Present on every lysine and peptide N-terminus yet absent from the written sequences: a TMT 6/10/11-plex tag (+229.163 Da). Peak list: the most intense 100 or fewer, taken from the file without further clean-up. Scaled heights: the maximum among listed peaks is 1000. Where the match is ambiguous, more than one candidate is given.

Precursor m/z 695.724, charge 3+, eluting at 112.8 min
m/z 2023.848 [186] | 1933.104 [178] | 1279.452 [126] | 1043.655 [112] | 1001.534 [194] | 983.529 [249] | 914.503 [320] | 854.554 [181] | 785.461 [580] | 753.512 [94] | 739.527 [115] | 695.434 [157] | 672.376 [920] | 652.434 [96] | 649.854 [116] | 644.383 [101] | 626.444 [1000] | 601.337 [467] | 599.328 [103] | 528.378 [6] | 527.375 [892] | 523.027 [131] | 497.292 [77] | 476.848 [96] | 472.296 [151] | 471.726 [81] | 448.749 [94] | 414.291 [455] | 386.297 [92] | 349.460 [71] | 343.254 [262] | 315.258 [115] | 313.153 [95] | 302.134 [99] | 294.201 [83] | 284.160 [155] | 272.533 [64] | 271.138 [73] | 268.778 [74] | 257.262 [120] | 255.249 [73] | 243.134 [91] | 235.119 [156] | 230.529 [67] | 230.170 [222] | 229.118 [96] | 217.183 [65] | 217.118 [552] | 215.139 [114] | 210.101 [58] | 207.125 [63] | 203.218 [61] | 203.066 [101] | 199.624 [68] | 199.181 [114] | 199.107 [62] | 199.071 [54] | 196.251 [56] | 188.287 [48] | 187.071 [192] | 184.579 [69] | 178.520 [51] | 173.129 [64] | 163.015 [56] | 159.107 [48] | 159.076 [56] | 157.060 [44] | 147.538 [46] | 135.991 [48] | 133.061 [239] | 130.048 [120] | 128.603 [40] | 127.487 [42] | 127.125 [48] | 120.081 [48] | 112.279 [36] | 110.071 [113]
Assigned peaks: 127.13 tag reporter, 199.11 y(2)-H2O, 217.12 y(2), 230.17 intact tag, 302.13 int TEA, 313.15 y(3)-H2O, 315.26 a(1), 343.25 b(1), 472.30 b(2), 601.34 b(3), 644.38 a(4), 672.38 b(4), 785.46 b(5), 914.50 b(6), 983.53 b(7)-H2O, 1001.53 b(7)
Sequences that fit:
* LEEAIESLTEAIILNPT (prob. 99%)
Matched intensity: 37%; Bond coverage: 8 of 16; Measured neutral mass: 2084.150 Da; Cleavage: one end was not made by the enzyme; Residues whose order the peaks leave open: L8-N15, P16-T17

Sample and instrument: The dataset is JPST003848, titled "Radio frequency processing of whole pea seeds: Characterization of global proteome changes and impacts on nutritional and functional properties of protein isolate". Sampled organism(s): Lathyrus oleraceus subsp. oleraceus. The sample: material: seed protein isolate. The protease here was trypsin. Note that the instrument was Q Exactive.